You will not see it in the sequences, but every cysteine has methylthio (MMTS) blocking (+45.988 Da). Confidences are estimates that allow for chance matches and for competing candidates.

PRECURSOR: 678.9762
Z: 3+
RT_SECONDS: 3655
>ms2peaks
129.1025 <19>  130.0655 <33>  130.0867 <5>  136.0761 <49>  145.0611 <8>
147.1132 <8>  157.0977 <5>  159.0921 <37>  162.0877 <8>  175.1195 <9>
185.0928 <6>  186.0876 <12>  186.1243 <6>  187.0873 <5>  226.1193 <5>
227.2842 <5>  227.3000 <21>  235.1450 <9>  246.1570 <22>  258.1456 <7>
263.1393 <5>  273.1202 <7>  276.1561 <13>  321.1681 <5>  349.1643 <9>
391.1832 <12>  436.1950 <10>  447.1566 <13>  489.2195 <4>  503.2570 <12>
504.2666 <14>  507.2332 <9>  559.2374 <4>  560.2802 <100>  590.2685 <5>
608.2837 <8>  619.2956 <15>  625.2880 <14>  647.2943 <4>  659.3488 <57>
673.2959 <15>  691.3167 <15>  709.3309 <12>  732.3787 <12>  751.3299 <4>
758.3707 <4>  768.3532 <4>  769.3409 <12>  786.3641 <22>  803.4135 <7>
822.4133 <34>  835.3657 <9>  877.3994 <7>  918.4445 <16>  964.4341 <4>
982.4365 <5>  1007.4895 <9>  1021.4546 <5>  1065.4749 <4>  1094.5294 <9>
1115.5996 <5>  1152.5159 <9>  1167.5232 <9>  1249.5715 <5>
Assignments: 786.3641 -> b7+; 129.1025 -> y1-H2O+; 918.4445 -> y8+; 619.2956 -> y5+; 504.2666 -> y4+; 625.2880 -> y11++; 447.1566 -> internal-PSM[Oxidation]D; 276.1561 -> y2+; 391.1832 -> y3+; 769.3409 -> b7-NH3+; 732.3787 -> y6+; 1152.5159 -> y10+; 147.1132 -> y1+; 803.4135 -> y7+; 258.1456 -> y2-H2O+; 186.1243 -> b2+; 1249.5715 -> y11+; 130.0867 -> y1-NH3+; 187.0873 -> y3-H2O++; 559.2374 -> b5+; 768.3532 -> b7-H2O+; 758.3707 -> a7+; 1065.4749 -> y9+
Sequence: GKEEDNLPSM[Oxidation]DALDIN[Deamidated]EK, 0.99
Mods: oxidation on M10 and deamidation on N16 | Theoretical neutral mass: 2033.9099 Da | Precursor mass error: -1.6 ppm | Explained intensity: 28% | Observed mass: 2033.907 Da | Order not fixed by the main ion series: G1-K2, E3-D5, N6-L7

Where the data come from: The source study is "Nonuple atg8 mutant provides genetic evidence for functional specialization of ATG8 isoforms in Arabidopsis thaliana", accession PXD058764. Origin (species): Arabidopsis thaliana. The sample was digested using trypsin. MS2 spectra: HCD, acquired on Orbitrap Exploris 480.